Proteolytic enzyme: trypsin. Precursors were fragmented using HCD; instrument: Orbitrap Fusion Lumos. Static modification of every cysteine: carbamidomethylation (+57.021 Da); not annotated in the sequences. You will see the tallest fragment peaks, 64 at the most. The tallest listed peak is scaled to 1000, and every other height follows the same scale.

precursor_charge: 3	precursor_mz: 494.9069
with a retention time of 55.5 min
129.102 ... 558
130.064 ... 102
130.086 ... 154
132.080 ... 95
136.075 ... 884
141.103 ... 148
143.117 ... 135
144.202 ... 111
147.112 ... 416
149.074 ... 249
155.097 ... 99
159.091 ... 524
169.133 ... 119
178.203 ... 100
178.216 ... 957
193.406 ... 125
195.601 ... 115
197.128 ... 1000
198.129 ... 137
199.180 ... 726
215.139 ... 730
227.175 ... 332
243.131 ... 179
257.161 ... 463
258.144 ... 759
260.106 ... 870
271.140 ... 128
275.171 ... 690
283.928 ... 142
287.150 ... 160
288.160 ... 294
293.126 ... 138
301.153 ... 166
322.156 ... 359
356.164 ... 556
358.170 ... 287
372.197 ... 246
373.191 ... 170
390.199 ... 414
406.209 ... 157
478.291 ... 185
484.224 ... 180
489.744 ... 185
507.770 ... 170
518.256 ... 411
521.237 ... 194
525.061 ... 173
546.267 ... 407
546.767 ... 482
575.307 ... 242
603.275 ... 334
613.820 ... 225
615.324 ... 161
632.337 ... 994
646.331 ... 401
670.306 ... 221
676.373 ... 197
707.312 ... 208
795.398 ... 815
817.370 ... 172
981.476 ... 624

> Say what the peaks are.
147.11 [y1] | 275.17 [y2] | 390.20 [y3] | 195.60 [y3 2+] | 632.34 [y4] | 795.40 [y5] | 981.48 [y6] | 243.13 [b2] | 129.10 [y1-H2O] | 130.09 [y1-NH3] | 257.16 [y2-H2O] | 258.14 [y2-NH3] | 546.27 [y7-H2O 2+] | 546.77 [y7-NH3 2+] | 356.16 [b3-H2O] | 484.22 [b4-H2O] | 670.31 [b5-H2O] | 215.14 [a2] | 260.11 [internal MQ] | 358.17 [internal K(gg)D] | 373.19 [internal LMQ] | 406.21 [internal YK(gg)] | 521.24 [internal YK(gg)D] | 707.31 [internal WYK(gg)D] | 136.08 [imm(Y)] | 159.09 [imm(W)]

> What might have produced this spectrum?
ELMQWYK(gg)DQK
Est. probability: 0.99

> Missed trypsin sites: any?
The peptide contains none.

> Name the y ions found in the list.
y1, y2, y3, y4, y5 and y6.

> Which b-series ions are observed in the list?
b2.